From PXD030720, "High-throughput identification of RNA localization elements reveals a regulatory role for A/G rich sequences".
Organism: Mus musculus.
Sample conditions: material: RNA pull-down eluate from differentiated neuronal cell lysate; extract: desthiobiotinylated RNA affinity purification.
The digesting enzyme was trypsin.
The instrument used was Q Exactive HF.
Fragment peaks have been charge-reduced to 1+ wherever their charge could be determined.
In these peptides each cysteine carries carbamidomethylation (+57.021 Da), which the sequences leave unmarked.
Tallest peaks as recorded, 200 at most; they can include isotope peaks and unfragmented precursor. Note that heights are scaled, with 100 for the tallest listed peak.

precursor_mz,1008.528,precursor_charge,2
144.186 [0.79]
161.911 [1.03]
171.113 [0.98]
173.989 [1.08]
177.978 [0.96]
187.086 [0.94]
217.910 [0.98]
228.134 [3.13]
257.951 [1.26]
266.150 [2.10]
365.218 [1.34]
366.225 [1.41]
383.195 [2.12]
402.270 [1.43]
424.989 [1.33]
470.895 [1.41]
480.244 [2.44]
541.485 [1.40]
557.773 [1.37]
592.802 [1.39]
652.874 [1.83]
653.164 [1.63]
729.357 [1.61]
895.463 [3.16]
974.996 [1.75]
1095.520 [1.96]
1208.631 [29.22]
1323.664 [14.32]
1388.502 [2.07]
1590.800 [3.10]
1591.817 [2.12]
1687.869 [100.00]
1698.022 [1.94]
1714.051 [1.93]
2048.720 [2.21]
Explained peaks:
1208.631: y10
1323.664: y11
1687.869: y15
228.134: b2
171.113: internal AV
266.150: internal PPA
365.218: internal PPAV
383.195: internal PAVD
480.244: internal PPAVD
Peptide: VQTPPAVDPAEFFVLTER
Estimated confidence: 90%
PTMs: none
Molecular formula: C93H142N22O28
Monoisotopic mass: 2015.0364 Da
Explained intensity: 79%
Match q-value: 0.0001
Protein: Small ribosomal subunit protein mS26 (Mrps26, Q80ZS3)
Position in protein: 42-59
Protein's organism: Mus musculus
Stretches of unproven order: V1-Q2, P4-V7, P9-R18